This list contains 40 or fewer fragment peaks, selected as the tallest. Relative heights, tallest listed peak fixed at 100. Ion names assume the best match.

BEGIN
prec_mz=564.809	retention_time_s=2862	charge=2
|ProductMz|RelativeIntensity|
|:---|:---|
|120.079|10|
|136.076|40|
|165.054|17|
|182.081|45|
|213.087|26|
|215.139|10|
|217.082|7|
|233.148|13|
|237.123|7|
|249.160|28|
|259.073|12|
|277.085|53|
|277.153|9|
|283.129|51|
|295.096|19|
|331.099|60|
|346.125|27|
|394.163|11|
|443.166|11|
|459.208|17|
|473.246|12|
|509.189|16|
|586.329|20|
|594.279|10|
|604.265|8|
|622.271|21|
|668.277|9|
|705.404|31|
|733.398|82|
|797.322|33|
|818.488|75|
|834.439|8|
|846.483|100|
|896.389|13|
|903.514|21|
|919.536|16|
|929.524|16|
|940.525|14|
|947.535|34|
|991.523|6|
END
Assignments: 846.483: b7; 733.398: b6; 818.488: a7; 283.129: y2; 182.081: y1; 136.076: imm(Y); 947.535: b8; 705.404: a6; 586.329: b5; 929.524: b8-18; 919.536: a8; 940.525: y7; 473.246: b4; 215.139: int(IT); 120.079: imm(F)
Match: TSQRIFITY
Est. probability: 99%
Competing matches: none
Intensity explained: 55% | Protein: DENN domain-containing protein 4C (DENND4C, Q5VZ89) | Protein positions: 135-143 | Organism: Homo sapiens | Residues the ladder does not order: T1-S2, Q3-R4

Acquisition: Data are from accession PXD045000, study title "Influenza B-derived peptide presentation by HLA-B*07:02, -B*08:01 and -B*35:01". The sample material stems from Homo sapiens. Experimental condition: strain: C1R.B*35:01; material: B-lymphoblastoid cells; genotype: transfected with HLA-B*35:01; treatment: uninfected; extract: HLA class I peptides immunopurified with W6/32 antibody; fraction: pool 1. The workflow contained no protease digestion step. The peptides were measured on Q Exactive.